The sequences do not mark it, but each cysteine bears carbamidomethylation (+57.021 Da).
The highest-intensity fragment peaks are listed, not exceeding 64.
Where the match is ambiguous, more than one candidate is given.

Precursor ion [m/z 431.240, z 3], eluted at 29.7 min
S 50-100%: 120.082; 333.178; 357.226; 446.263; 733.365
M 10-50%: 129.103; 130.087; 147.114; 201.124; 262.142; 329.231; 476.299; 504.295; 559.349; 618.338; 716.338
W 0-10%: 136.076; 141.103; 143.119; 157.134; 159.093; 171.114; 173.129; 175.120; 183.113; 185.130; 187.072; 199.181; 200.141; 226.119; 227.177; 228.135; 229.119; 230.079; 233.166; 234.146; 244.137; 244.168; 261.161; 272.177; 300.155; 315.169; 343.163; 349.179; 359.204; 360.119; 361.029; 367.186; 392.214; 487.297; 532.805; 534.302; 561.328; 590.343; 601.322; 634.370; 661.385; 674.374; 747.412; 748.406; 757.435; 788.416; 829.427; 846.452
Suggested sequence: RSLFNDLIADK
Probability correct: 99%
Modifications: none
Monoisotopic mass: 1290.6932 Da
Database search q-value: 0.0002
Taxon: Equus caballus
Marked peaks: 120.082 [imm(F)], 129.103 [y1-H2O+], 130.087 [y1-NH3+], 147.114 [y1+], 157.134 [internal IA-CO], 173.129 [internal SL-CO], 183.113 [internal SL-H2O], 185.130 [internal IA], 187.072 [internal AD], 199.181 [internal LI-CO], 201.124 [internal SL], 227.177 [internal LI], 229.119 [internal DL], 230.079 [internal ND], 233.166 [internal LF-CO], 261.161 [internal LF], 262.142 [y2+], 300.155 [internal IAD], 315.169 [y3-H2O+], 329.231 [a3+], 333.178 [y3+], 343.163 [internal NDL], 357.226 [b3+], 367.186 [b6++], 446.263 [y4+], 476.299 [a4+], 504.295 [b4+], 559.349 [y5+], 590.343 [a5+], 618.338 [b5+], 674.374 [y6+], 716.338 [b6-NH3+], 733.365 [b6+], 788.416 [y7+], 829.427 [b7-NH3+], 846.452 [b7+]

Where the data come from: Derived from Equus caballus. The study asks how the protein composition of airway mucus changes in equine asthma. Mucus was isolated from bronchoalveolar lavage fluid of healthy horses and of horses with mild to moderate or severe asthma, mostly in technical triplicate, and quantified by label-free proteomics. Conditions of this sample: material: airway mucus from bronchoalveolar lavage fluid; extract: Alcian Blue precipitated mucus pellet, FASP tryptic digest. Protein cleavage by trypsin. MS instrument: Q Exactive HF | fragmentation: HCD.